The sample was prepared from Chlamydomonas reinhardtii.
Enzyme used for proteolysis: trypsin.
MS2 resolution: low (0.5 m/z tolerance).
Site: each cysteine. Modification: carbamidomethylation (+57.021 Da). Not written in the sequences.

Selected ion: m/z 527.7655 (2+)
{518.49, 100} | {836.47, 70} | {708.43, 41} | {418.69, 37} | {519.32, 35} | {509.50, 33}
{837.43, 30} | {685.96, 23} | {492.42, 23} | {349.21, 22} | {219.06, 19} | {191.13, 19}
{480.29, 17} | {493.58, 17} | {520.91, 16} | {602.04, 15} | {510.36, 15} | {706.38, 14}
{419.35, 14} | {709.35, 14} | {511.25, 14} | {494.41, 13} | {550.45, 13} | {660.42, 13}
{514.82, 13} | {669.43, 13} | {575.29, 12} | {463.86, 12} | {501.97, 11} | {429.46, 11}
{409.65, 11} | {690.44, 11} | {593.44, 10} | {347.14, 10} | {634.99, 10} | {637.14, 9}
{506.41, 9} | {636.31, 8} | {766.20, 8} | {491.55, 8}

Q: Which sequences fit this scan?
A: AFQDLMTTK
Match probability: 0.99

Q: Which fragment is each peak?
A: {"191.13": "a2", "219.06": "b2", "347.14": "b3", "349.21": "y3", "418.69": "y7(2+)", "480.29": "y4", "492.42": "y8(2+)", "518.49": "prec-H2O(2+)", "575.29": "b5", "593.44": "y5", "706.38": "b6", "708.43": "y6", "709.35": "y6 M+1", "836.47": "y7", "837.43": "y7 M+1"}